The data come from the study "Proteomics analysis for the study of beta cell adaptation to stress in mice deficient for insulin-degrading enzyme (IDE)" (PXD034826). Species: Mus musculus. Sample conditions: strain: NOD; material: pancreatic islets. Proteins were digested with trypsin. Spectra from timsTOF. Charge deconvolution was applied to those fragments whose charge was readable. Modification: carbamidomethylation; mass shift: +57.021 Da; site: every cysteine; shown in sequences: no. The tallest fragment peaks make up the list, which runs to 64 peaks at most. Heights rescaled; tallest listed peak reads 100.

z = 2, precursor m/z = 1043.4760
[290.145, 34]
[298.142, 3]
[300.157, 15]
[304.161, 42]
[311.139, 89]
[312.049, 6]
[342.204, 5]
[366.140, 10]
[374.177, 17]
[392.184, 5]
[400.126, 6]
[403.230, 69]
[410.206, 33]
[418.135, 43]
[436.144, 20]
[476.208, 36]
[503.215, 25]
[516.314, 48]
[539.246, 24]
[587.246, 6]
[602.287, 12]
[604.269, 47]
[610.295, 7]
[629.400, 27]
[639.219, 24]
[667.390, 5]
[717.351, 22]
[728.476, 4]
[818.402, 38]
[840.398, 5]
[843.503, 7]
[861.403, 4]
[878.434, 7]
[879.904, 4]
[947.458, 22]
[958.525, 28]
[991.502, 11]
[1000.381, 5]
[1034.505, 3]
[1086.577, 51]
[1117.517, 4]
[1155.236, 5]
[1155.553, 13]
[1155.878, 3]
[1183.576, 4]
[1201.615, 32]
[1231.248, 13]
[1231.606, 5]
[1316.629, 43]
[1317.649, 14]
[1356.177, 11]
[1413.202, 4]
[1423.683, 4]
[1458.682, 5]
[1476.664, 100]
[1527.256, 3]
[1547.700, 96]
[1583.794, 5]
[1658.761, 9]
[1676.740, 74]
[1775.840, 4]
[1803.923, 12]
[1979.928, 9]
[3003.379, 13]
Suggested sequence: FYVEACDDGADDVLIIDR [confident, 99%]
Calculated mass: 2084.9361 Da
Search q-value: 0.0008
Protein match: Phosphatidylinositol-3-phosphatase SAC1 (Sacm1l, Q9EP69)
Position in protein: 18-35
Protein's organism: Mus musculus
Neutral mass: 2084.937 Da
Order not fixed by the main ion series: F1-Y2, G9-A10, D17-R18
What each peak is: 1476.664: y13, 1547.700: y14, 311.139: b2, 1676.740: y15, 403.230: y3, 1086.577: y10, 516.314: y4, 1316.629: y12, 290.145: y2, 410.206: b3, 1201.615: y11, 958.525: y8, 629.400: y5, 539.246: b4, 300.157: internal VEA, 1658.761: y15-H2O, 610.295: b5, 843.503: y7, 1458.682: y13-H2O, 1000.381: b8, 392.184: internal YVE, 342.204: internal IID, 728.476: y6, 1775.840: y16, 1183.576: y11-H2O, 879.904: y16-NH3++